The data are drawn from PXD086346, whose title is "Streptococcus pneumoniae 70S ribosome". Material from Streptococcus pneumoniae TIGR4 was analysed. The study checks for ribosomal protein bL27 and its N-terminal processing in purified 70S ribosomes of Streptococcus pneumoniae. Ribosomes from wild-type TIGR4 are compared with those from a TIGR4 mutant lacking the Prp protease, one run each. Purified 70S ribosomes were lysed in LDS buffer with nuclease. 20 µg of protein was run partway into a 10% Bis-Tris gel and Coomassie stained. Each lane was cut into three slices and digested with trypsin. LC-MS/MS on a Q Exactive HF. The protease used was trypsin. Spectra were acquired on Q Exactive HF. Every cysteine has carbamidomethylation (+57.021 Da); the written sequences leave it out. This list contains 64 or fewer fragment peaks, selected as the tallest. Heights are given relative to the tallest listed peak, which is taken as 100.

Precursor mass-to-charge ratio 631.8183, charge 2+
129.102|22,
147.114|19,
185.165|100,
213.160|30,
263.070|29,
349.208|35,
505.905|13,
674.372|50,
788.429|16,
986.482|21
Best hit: LVM(+15.99)DNPEVTTK - 0.99
Precursor mass error: -0.3 ppm
Matched intensity: 96%
Backbone bonds with an ion: 5 of 10
Species: Streptococcus pneumoniae
Precursor neutral mass: 1261.622 Da
What each peak is:
185.165	a2
674.372	y6
349.208	y3
213.160	b2
263.070	int(M(+15.99)D)
129.102	y1-H2O
986.482	y9-CH4SO
147.114	y1
788.429	y7